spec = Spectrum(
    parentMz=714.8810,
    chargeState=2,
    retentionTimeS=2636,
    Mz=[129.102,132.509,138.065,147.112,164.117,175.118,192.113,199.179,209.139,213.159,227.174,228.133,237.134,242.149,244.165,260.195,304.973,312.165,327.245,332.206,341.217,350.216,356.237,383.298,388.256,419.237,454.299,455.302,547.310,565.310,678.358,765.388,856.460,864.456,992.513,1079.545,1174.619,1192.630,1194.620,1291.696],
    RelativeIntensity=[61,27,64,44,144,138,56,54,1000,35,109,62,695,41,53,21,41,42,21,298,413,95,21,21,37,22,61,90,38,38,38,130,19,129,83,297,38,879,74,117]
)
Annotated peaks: [(175.118, "y1"), (678.358, "y6"), (765.388, "y7"), (864.456, "y8"), (992.513, "y9"), (1079.545, "y10"), (1192.630, "y11"), (1291.696, "y12"), (237.134, "b2"), (350.216, "b3"), (565.310, "b5"), (1174.619, "y11-H2O"), (332.206, "b3-H2O"), (419.237, "b4-H2O"), (209.139, "a2"), (213.159, "VL internal"), (228.133, "QV internal")]
Best match: HVLSQVSMTTGLR (very high)
Modifications: none | Chemical formula: C60H105N19O19S | Precursor error: -5.6 ppm | Backbone bonds with an ion: 8 of 12 | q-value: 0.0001 | Protein: Paraneoplastic antigen-like protein 5 (Pnma5, Q5DTT8) | Location: 292-304 | Order taken from the database: M8-L12

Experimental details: Biological source: Mus musculus. Conditions of this sample: material: male germ cells; fraction: fraction 5. Protease for the digest: trypsin. Instrument: Q Exactive HF; fragmentation: HCD.